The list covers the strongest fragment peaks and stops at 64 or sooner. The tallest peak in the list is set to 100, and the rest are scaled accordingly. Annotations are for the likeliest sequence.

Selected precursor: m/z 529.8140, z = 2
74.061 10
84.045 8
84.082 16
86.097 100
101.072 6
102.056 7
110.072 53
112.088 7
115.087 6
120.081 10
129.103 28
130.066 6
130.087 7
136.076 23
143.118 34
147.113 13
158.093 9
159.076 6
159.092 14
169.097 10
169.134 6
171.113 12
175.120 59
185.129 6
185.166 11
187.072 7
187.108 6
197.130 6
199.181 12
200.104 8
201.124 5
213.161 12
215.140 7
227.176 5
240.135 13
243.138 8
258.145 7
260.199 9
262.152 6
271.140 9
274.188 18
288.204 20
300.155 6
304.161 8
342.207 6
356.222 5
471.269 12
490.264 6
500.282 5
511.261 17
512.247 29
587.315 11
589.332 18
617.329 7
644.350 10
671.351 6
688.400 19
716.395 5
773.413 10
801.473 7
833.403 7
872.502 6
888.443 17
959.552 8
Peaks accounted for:
m/z 84.05: imm(E-H2O)
m/z 86.10: imm(L/I)
m/z 102.06: imm(E)
m/z 112.09: imm(R-NH3)
m/z 158.09: y1-NH3
m/z 169.10: b2-H2O
m/z 175.12: y1
m/z 187.11: b2
m/z 240.14: b3-H2O
m/z 258.15: b3
m/z 262.15: y2
m/z 490.26: y4
m/z 589.33: y5
m/z 688.40: y6
m/z 959.55: y9
Rank 1: VSALVVVESR
Certainty: 0.99
Elemental formula: C46H83N13O15 | Error: +0.3 ppm | Matched intensity: 33% | Protein's organism: Streptomyces rimosus | Neutral mass: 1057.613 Da | Stretches of unproven order: V7-E8

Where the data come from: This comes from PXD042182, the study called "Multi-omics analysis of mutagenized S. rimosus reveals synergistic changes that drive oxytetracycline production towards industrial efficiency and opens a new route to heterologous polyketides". The sample is from Streptomyces rimosus subsp. rimosus. Conditions of this sample: material: cells. The peptides result from digestion with trypsin. Recorded on Q Exactive HF. Peaks come from MaxQuant's processed lists, in which most multiply charged fragments are given as 1+.